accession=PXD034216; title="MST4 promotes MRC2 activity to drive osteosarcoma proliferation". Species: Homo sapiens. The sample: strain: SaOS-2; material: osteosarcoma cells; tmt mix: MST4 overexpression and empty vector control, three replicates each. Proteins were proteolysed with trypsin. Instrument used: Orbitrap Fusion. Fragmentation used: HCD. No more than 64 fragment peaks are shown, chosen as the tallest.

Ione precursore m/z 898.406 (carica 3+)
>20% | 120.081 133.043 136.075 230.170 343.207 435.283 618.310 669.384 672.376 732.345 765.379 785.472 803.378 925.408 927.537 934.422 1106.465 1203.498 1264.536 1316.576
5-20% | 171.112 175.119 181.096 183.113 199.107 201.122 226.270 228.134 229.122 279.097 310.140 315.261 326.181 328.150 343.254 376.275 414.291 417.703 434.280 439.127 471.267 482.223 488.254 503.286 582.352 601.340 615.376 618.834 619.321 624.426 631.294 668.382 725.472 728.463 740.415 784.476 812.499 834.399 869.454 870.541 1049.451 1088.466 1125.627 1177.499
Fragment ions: 175.119 = y1+; 343.207 = y3+; 471.267 = y4+; 631.294 = y5+; 732.345 = y6+; 803.378 = y7+; 934.422 = y8+; 1049.451 = y9+; 1106.465 = y10+; 1177.499 = y11+; 1264.536 = y12+; 343.254 = b1+; 503.286 = b2+; 618.310 = b3+; 765.379 = b4+; 925.408 = b5+; 1088.466 = b6+; 1203.498 = b7+; 1316.576 = b8+; 326.181 = y3-NH3+; 315.261 = a1+; 183.113 = internal LS-H2O; 201.122 = internal LS; 279.097 = internal YD; 439.127 = internal C(cam)YD; 120.081 = immonium F; 133.043 = immonium C(cam); 136.075 = immonium Y; 230.170 = cleaved tag
Leading candidate: (tmt)-IC(cam)DFC(cam)YDLLSAGDMATC(cam)QPAR
Conf.: near certain
Runners-up: none in contention
Modified residues: a TMT 6/10/11-plex tag on the N-terminus, carbamidomethylation on C2, carbamidomethylation on C5 and carbamidomethylation on C17
Calculated mass: 2692.1957 Da
Bonds covered: 19 of 20
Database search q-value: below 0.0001
Measured neutral mass: 2692.196 Da